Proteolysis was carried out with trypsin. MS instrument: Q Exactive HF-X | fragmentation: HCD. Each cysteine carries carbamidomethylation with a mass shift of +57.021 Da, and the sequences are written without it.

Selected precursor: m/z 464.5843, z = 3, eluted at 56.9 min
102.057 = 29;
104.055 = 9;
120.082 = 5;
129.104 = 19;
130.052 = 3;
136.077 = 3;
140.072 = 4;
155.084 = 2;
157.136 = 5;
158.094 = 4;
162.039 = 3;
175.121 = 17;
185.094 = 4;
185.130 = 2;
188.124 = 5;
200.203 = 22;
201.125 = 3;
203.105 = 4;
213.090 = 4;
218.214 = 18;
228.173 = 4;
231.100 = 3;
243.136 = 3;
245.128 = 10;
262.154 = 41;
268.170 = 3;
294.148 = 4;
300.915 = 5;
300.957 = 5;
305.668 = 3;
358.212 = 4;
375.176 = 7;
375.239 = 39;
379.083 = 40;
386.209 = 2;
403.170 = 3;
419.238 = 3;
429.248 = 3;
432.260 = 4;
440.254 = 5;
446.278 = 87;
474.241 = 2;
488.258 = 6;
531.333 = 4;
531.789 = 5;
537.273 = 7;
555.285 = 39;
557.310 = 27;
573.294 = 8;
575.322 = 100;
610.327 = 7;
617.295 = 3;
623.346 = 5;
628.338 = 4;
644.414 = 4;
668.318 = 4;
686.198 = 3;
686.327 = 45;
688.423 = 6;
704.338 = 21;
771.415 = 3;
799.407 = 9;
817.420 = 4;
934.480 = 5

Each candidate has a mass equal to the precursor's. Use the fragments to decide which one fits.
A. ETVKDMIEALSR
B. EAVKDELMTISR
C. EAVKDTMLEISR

Answer: A
Matched fragment ions of the b and y series: 12 for A, 4 for B and 4 for C.

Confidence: very strong, 99%
Fragment ions:
- 102.06: a1
- 104.06: immonium M
- 157.14: int AL-28
- 158.09: y1-17
- 175.12: y1
- 185.13: int AL
- 188.12: y3^2+
- 201.13: int TV
- 203.11: a2
- 213.09: b2-18
- 228.17: int VK
- 231.10: b2
- 243.14: int IE
- 245.13: y2-17
- 262.15: y2
- 358.21: y3-17
- 375.18: int KDM
- 375.24: y3
- 429.25: y4-17
- 440.25: b4-18
- 446.28: y4
- 474.24: int VKDM
- 488.26: int KDMI
- 531.79: y9^2+
- 555.29: b5-18
- 557.31: y5-18
- 573.29: b5
- 575.32: y5
- 686.33: b6-18
- 704.34: b6
- 799.41: b7-18
- 817.42: b7
- 934.48: y8